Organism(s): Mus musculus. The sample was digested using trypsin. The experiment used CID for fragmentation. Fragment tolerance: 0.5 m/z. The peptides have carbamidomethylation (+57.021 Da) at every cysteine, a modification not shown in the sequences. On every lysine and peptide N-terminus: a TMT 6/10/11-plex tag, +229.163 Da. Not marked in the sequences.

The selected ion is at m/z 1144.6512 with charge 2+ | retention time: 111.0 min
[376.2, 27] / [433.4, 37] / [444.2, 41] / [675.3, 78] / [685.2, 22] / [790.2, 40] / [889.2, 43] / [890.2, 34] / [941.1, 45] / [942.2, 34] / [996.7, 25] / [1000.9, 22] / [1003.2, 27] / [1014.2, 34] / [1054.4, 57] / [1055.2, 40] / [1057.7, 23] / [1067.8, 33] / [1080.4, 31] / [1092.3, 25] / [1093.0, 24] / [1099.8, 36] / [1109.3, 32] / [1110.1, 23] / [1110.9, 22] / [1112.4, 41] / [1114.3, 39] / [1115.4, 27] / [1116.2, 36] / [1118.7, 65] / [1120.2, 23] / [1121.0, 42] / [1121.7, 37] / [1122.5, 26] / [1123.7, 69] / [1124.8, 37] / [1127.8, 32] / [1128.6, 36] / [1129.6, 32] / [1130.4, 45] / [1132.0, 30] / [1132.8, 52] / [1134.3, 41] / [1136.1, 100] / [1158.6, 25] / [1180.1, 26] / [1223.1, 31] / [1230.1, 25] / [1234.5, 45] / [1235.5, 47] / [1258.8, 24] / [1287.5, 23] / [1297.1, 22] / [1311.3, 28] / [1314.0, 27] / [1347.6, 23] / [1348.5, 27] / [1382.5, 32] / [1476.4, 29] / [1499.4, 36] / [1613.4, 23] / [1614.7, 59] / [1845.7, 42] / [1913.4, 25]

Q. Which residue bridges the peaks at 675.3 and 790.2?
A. The interval measures 114.9 and matches aspartate (D), residue mass 115.0.

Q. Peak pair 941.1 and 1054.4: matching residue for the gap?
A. The spacing comes out at 113.3. That corresponds to leucine or isoleucine (L/I), residue mass 113.1.

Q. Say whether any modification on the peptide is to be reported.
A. Modifications to report: none.

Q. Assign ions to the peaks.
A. 376.2 is y1 | 433.4 is y2 | 675.3 is y4 | 790.2 is y5 | 889.2 is y6 | 1234.5 is y9 | 1347.6 is y10 | 444.2 is b2 | 685.2 is b4 | 941.1 is b6 | 1054.4 is b7 | 942.2 is b6 M+1 | 1055.2 is b7 M+1

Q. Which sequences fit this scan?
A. VDLQQQIMTIVDELGK (very high, 99%)